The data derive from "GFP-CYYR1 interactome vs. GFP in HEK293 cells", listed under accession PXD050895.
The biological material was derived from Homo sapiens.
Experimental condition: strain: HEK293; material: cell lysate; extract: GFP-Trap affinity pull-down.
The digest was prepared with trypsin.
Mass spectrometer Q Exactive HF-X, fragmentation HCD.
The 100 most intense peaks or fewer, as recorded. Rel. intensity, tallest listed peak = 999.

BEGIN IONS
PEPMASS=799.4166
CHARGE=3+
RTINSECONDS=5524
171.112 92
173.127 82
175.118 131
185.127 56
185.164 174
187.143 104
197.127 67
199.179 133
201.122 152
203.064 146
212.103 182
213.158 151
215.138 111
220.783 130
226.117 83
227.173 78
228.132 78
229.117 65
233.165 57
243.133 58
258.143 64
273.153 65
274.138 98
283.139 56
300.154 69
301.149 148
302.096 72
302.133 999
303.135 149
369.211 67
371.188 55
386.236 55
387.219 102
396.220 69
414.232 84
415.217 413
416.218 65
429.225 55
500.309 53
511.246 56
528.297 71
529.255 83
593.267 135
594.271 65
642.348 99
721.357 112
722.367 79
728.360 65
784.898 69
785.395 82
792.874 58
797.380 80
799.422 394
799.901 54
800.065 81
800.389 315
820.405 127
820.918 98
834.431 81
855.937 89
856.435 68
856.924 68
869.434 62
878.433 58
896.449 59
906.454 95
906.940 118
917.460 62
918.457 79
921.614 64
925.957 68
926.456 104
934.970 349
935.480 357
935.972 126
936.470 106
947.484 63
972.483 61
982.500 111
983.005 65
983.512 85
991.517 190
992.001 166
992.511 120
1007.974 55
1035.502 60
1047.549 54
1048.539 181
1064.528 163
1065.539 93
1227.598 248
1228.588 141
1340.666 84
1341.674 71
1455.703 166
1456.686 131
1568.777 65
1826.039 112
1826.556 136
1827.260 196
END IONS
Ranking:
* SDVLLGTAALDIYETLKSNNMK (prob. 99%)
Chemical formula: C104H174N26O36S
Calculated mass: 2395.2305 Da
Source protein: E3 ubiquitin-protein ligase Itchy homolog (ITCH, Q96J02)
Protein positions: 91-112
Measured neutral mass: 2395.228 Da
Annotated peaks: 593.267 (y5), 721.357 (y6), 834.431 (y7), 1064.528 (y9), 1227.598 (y10), 1340.666 (y11), 1455.703 (y12), 728.360 (y12++), 1568.777 (y13), 784.898 (y13++), 820.405 (y14++), 855.937 (y15++), 906.454 (y16++), 934.970 (y17++), 991.517 (y18++), 203.064 (b2), 302.133 (b3), 415.217 (b4), 528.297 (b5), 918.457 (y8-NH3), 925.957 (y17-H2O++), 926.456 (y17-NH3++), 982.500 (y18-H2O++), 274.138 (a3), 387.219 (a4), 300.154 (int(ALD)), 301.149 (int(GTAA)), 371.188 (int(AALD)), 303.135 (b3 isotope), 416.218 (b4 isotope), 594.271 (y5 isotope), 785.395 (y13++ isotope), 856.435 (y15++ isotope), 935.480 (y17++ isotope), 983.005 (y18-H2O++ isotope), 983.512 (y18-H2O++ 2nd isotope), 1065.539 (y9 isotope), 1341.674 (y11 isotope)